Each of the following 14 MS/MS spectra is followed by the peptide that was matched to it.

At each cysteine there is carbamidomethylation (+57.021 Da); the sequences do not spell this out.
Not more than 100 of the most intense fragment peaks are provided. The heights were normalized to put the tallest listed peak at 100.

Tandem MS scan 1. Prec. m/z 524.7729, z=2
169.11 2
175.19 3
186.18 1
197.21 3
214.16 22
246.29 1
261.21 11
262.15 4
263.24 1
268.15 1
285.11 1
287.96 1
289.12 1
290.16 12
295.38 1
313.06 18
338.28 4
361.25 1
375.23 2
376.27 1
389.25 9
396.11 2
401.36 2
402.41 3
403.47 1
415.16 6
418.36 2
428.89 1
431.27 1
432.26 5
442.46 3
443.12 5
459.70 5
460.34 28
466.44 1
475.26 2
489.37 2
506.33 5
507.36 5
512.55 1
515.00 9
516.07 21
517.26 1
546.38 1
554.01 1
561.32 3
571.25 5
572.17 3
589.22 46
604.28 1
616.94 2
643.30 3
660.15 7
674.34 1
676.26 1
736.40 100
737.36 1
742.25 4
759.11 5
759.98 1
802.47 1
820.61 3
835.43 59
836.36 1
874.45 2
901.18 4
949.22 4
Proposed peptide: VNVFEAVDR
How sure: 0.99
Formula: C46H73N13O15
Fragment matches:
175.19	y1+
290.16	y2+
389.25	y3+
589.22	y5+
736.40	y6+
835.43	y7+
475.26	y8++
214.16	b2+
313.06	b3+
660.15	b6+
874.45	b8+
197.21	b2-NH3+
643.30	b6-NH3+
742.25	b7-NH3+
432.26	a4+
561.32	a5+
460.34	y4+ or b4+
516.07	precursor-H2O++
737.36	y6+ iso1
836.36	y7+ iso1

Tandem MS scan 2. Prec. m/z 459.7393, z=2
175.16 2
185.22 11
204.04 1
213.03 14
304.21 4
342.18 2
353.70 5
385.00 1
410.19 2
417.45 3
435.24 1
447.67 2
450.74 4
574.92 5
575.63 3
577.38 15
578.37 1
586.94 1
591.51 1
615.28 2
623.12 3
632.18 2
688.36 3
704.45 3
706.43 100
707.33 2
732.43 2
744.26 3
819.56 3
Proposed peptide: VIECLER
How sure: 0.99
Formula: C38H67N11O13S
Fragment matches:
175.16	y1+
304.21	y2+
417.45	y3+
577.38	y4+
706.43	y5+
353.70	y5++
819.56	y6+
410.19	y6++
213.03	b2+
342.18	b3+
615.28	b5+
744.26	b6+
688.36	y5-H2O+
185.22	a2+
450.74	precursor-H2O++
578.37	y4+ iso1
707.33	y5+ iso1

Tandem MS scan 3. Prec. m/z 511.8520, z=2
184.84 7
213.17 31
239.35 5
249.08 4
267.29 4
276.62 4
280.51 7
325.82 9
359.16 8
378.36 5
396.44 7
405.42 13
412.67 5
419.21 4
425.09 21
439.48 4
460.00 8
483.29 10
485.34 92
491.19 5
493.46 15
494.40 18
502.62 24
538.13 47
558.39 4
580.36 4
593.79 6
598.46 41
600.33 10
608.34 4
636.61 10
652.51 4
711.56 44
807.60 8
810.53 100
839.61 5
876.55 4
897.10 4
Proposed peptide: IVVLLPLQK
How sure: 0.99
Formula: C50H91N11O11
Fragment matches:
485.34	y4+
598.46	y5+
711.56	y6+
810.53	y7+
213.17	b2+
425.09	b4+
538.13	b5+
876.55	b8+
580.36	y5-H2O+
502.62	precursor-H2O++

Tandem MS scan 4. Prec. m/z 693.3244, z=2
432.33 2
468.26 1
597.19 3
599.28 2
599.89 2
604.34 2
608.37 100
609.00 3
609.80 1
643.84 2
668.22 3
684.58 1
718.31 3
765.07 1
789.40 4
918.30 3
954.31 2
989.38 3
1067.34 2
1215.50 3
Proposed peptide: VAPEAEANGDLGDK
How sure: 0.99
Formula: C57H92N16O24
Fragment matches:
432.33	y4+
604.34	y6+
718.31	y7+
789.40	y8+
918.30	y9+
989.38	y10+
1215.50	y12+
608.37	y12++
468.26	b5+
597.19	b6+
668.22	b7+
954.31	b10+
1067.34	b11+

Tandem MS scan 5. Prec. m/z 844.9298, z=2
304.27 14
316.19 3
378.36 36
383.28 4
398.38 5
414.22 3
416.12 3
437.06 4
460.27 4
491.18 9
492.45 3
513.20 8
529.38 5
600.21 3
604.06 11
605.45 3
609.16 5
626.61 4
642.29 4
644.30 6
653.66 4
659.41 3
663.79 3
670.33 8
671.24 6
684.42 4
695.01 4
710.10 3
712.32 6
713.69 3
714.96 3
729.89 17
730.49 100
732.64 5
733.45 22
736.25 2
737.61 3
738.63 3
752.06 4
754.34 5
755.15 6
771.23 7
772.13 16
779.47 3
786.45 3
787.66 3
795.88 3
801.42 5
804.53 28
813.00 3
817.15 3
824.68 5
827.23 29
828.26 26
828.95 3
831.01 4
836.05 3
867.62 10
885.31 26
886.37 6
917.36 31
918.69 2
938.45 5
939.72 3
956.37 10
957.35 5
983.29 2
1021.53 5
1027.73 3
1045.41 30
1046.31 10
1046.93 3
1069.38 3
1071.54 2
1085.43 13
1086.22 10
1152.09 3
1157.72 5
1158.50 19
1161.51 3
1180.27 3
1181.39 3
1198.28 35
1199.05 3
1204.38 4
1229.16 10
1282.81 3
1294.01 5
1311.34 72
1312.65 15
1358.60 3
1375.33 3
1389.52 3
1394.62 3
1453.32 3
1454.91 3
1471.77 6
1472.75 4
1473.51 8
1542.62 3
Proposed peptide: SQDEALQIAELICAK
How sure: 0.99
Formula: C71H121N19O26S
Fragment matches:
378.36	y3+
491.18	y4+
604.06	y5+
733.45	y6+
804.53	y7+
917.36	y8+
1045.41	y9+
1158.50	y10+
1358.60	y12+
1473.51	y13+
644.30	b6+
772.13	b7+
885.31	b8+
956.37	b9+
1085.43	b10+
1198.28	b11+
1311.34	b12+
1542.62	b14+
513.20	b5-H2O+
754.34	b7-H2O+
755.15	b7-NH3+
938.45	b9-H2O+
886.37	b8+ iso1
957.35	b9+ iso1
1046.31	y9+ iso1

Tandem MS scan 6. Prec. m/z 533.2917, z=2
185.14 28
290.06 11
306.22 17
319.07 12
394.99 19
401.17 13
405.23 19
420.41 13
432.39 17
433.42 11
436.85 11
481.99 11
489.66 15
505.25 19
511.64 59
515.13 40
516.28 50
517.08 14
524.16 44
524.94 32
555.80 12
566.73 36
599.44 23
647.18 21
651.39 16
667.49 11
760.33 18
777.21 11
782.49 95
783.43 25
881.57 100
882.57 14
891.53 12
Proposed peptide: ALVDTFIMR
How sure: 0.99
Formula: C48H80N12O13S
Fragment matches:
306.22	y2+
667.49	y5+
782.49	y6+
881.57	y7+
185.14	b2+
760.33	b7+
891.53	b8+
401.17	y3-H2O+
524.16	precursor-H2O++
783.43	y6+ iso1
882.57	y7+ iso1

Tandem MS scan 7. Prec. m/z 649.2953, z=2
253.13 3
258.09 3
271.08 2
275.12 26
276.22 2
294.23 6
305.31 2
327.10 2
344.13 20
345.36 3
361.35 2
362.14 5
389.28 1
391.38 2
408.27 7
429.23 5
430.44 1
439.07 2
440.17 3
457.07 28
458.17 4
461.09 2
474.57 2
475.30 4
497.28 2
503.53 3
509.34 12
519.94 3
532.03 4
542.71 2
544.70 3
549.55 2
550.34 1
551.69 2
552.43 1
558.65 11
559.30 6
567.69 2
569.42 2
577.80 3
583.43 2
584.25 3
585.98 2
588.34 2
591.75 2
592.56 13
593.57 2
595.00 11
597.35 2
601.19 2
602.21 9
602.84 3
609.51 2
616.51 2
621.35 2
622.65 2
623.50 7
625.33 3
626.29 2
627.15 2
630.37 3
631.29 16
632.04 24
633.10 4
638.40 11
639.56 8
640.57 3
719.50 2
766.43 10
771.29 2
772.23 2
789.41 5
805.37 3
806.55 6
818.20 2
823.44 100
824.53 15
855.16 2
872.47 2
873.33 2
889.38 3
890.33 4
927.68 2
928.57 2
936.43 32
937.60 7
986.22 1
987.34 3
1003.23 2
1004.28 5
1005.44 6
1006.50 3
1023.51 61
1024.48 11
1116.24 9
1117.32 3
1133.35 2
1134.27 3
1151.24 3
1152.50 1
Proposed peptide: NCSIGQETNFK
How sure: 0.99
Formula: C53H84N16O20S
Fragment matches:
294.23	y2+
408.27	y3+
509.34	y4+
638.40	y5+
766.43	y6+
823.44	y7+
936.43	y8+
1023.51	y9+
592.56	y10++
275.12	b2+
362.14	b3+
475.30	b4+
789.41	b7+
890.33	b8+
805.37	y7-H2O+
1005.44	y9-H2O+
258.09	b2-NH3+
344.13	b3-H2O+
457.07	b4-H2O+
872.47	b8-H2O+
987.34	b9-NH3+
824.53	y7+ iso1
937.60	y8+ iso1
1024.48	y9+ iso1

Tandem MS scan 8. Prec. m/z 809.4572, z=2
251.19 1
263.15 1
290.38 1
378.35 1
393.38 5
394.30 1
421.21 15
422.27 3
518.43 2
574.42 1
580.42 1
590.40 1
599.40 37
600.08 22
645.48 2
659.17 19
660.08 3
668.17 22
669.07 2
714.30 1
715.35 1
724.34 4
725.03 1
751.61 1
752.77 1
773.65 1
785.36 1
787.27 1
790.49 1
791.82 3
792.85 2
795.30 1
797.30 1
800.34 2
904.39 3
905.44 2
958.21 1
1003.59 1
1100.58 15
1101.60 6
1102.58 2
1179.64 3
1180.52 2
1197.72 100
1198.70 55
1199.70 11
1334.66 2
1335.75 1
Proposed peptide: AVIHPPVTSAAGATLGR
How sure: 0.99
Formula: C71H120N22O21
Fragment matches:
904.39	y10+
1100.58	y12+
1197.72	y13+
599.40	y13++
1334.66	y14+
668.17	y14++
724.34	y15++
421.21	b4+
518.43	b5+
1179.64	y13-H2O+
659.17	y14-H2O++
422.27	b4+ iso1
905.44	y10+ iso1
1198.70	y13+ iso1
1335.75	y14+ iso1

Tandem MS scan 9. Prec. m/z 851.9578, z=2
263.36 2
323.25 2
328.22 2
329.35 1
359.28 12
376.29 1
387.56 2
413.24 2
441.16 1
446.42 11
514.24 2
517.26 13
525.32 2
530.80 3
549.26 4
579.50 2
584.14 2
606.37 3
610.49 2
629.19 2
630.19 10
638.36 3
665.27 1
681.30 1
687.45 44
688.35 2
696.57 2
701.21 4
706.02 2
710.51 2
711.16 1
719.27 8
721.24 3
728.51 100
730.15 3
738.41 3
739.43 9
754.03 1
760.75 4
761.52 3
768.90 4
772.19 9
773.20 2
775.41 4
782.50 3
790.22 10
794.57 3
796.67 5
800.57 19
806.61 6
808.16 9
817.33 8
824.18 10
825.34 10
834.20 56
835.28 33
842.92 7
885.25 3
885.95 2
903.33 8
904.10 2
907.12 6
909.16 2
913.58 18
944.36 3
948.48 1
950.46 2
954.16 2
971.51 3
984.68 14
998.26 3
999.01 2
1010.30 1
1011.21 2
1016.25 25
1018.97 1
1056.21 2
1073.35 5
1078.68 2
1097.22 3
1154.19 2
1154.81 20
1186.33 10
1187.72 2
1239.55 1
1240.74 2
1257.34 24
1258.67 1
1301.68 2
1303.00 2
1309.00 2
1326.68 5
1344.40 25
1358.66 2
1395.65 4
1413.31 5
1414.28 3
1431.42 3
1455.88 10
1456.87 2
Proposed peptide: CSPGFGLALLGLASSPR
How sure: 0.99
Formula: C75H123N21O22S
Fragment matches:
359.28	y3+
446.42	y4+
517.26	y5+
630.19	y6+
687.45	y7+
800.57	y8+
913.58	y9+
984.68	y10+
1154.81	y12+
1301.68	y13+
1358.66	y14+
1455.88	y15+
728.51	y15++
549.26	b5+
606.37	b6+
719.27	b7+
790.22	b8+
903.33	b9+
1073.35	b11+
782.50	y8-H2O+
701.21	b7-H2O+
1326.68	b14-H2O+
772.19	y16++ or b8-H2O+
842.92	precursor-H2O++
688.35	y7+ iso1
1456.87	y15+ iso1

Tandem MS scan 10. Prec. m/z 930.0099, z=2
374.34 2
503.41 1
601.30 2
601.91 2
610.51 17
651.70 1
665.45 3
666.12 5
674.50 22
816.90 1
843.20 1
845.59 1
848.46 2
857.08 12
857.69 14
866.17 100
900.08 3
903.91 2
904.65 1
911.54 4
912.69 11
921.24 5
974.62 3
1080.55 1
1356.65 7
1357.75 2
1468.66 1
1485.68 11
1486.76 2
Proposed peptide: IIGIDLNANRFEEARK
How sure: 0.90
Formula: C81H135N25O25
Fragment matches:
374.34	y3+
674.50	y11++
1080.55	b10+
1356.65	b12+
1485.68	b13+
857.08	b15++
665.45	y11-H2O++
1468.66	b13-NH3+
921.24	precursor-H2O++
1357.75	b12+ iso1
1486.76	b13+ iso1

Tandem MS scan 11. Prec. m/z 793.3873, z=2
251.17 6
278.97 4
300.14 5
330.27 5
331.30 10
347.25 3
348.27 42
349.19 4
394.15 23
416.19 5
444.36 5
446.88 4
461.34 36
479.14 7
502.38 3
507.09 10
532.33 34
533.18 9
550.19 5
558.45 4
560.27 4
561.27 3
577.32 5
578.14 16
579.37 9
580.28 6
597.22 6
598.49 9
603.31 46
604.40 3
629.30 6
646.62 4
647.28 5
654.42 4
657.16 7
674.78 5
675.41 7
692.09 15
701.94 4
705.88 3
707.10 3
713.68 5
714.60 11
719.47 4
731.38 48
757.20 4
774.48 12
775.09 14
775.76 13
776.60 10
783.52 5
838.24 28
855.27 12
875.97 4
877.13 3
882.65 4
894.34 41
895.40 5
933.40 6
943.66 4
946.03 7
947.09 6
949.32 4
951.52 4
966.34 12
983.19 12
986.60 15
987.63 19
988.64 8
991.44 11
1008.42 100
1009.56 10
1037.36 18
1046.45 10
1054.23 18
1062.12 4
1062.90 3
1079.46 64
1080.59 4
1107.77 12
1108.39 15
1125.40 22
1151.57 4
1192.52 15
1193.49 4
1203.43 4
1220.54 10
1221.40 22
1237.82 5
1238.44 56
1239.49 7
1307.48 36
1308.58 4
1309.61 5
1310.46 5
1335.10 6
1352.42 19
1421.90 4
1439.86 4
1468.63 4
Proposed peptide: FMDLANYQAAINSK
How sure: 0.99
Formula: C70H108N18O22S
Fragment matches:
348.27	y3+
461.34	y4+
532.33	y5+
603.31	y6+
731.38	y7+
894.34	y8+
1008.42	y9+
1079.46	y10+
1192.52	y11+
1307.48	y12+
278.97	b2+
394.15	b3+
507.09	b4+
578.14	b5+
692.09	b6+
855.27	b7+
983.19	b8+
1054.23	b9+
1125.40	b10+
1238.44	b11+
1352.42	b12+
991.44	y9-NH3+
560.27	b5-H2O+
838.24	b7-NH3+
966.34	b8-NH3+
1037.36	b9-NH3+
1108.39	b10-NH3+
1220.54	b11-H2O+
1221.40	b11-NH3+
251.17	a2+
479.14	a4+
550.19	a5+
533.18	y5+ iso1
604.40	y6+ iso1
895.40	y8+ iso1
1009.56	y9+ iso1
1080.59	y10+ iso1
1193.49	y11+ iso1
1239.49	b11+ iso1
1308.58	y12+ iso1

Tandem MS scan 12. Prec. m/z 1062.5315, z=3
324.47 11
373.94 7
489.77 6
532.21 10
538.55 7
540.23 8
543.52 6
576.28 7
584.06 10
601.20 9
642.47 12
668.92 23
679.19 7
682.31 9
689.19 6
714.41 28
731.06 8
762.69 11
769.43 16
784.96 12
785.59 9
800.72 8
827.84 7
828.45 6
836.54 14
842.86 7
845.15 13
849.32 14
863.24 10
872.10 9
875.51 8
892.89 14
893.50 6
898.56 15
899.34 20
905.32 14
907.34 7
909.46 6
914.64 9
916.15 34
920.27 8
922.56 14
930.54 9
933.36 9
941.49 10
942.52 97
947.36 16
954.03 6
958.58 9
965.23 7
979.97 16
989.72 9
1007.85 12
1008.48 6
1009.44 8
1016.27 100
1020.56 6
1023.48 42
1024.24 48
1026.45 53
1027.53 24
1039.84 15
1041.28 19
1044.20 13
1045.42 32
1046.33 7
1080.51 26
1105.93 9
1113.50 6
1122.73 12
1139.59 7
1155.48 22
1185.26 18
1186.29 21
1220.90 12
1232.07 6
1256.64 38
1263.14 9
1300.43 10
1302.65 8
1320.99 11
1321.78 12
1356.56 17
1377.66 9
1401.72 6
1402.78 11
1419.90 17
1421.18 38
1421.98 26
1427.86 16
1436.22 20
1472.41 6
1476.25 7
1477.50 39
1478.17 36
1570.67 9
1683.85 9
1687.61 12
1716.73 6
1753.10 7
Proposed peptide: WKPATLEDVDKGEVESVFEPLAAEAELNV
How sure: 0.99
Formula: C143H221N33O49
Fragment matches:
1026.45	y10+
1302.65	y12+
1401.72	y13+
1716.73	y16+
1436.22	y27++
584.06	b5+
941.49	b8+
642.47	b11++
784.96	b14++
849.32	b15++
892.89	b16++
942.52	b17++
1080.51	b19++
1220.90	b22++
1256.64	b23++
1320.99	b24++
1356.56	b25++
1421.18	b26++
1477.50	b27++
1008.48	y10-H2O+
1009.44	y10-NH3+
679.19	b6-H2O+
933.36	b17-H2O++
1016.27	y19++ or b18++
1023.48	b28+++ or b9-NH3+
1155.48	y11+ or b10+
1027.53	y10+ iso1

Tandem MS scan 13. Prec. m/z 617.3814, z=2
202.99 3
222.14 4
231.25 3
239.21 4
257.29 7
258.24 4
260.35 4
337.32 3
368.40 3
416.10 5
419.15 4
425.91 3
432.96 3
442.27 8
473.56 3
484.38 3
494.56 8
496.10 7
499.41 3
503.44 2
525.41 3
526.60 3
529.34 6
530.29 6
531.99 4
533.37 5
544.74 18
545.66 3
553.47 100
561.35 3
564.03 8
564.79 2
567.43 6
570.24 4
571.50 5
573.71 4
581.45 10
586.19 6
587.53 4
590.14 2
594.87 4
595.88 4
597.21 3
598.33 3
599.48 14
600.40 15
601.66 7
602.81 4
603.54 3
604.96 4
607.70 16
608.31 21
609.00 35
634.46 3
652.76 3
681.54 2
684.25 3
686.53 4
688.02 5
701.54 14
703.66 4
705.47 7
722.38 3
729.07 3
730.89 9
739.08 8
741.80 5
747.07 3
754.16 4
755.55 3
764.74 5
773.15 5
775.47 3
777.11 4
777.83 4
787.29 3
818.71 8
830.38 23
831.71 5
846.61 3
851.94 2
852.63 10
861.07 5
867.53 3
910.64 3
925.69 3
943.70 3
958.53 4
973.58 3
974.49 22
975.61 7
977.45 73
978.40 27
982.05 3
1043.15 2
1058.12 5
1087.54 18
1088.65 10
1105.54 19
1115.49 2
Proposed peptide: KKFETALGVLK
How sure: 0.99
Formula: C58H100N14O15
Fragment matches:
529.34	y5+
600.40	y6+
701.54	y7+
830.38	y8+
977.45	y9+
1105.54	y10+
553.47	y10++
533.37	b4+
705.47	b6+
974.49	b9+
1087.54	b10+
239.21	b2-H2O+
608.31	precursor-H2O++
975.61	b9+ iso1
978.40	y9+ iso1
1088.65	b10+ iso1

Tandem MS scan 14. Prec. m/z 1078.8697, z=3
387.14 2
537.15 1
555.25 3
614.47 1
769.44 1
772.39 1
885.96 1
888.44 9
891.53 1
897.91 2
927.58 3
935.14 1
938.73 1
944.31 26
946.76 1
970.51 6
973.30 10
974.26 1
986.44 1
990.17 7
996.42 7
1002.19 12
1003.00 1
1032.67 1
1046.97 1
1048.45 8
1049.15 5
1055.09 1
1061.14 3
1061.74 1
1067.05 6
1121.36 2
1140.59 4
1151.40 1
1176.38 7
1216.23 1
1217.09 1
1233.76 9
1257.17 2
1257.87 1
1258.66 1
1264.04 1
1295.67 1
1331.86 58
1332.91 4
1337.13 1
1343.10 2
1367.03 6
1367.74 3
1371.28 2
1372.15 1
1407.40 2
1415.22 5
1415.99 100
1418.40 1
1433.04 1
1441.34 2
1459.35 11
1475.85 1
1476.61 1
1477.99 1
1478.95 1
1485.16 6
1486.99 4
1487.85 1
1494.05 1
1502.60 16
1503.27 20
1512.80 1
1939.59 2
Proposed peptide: TESSPAPVDALAGVSIVQAAIGGWHCLAVDDK
How sure: 0.90
Formula: C141H224N38O47S
Fragment matches:
970.51	y18++
1048.45	y20++
1140.59	y22++
1176.38	y23++
1233.76	y24++
1331.86	y26++
1367.03	y27++
1415.99	y28++
944.31	y28+++
1459.35	y29++
973.30	y29+++
1502.60	y30++
1002.19	y30+++
555.25	b6-H2O+
888.44	y26+++ or b19-H2O++

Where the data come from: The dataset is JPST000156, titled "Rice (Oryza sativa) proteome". Sample: Oryza sativa. Protease used: trypsin. Mass spectrometer: LTQ Orbitrap. MS2 resolution: low (0.5 m/z tolerance).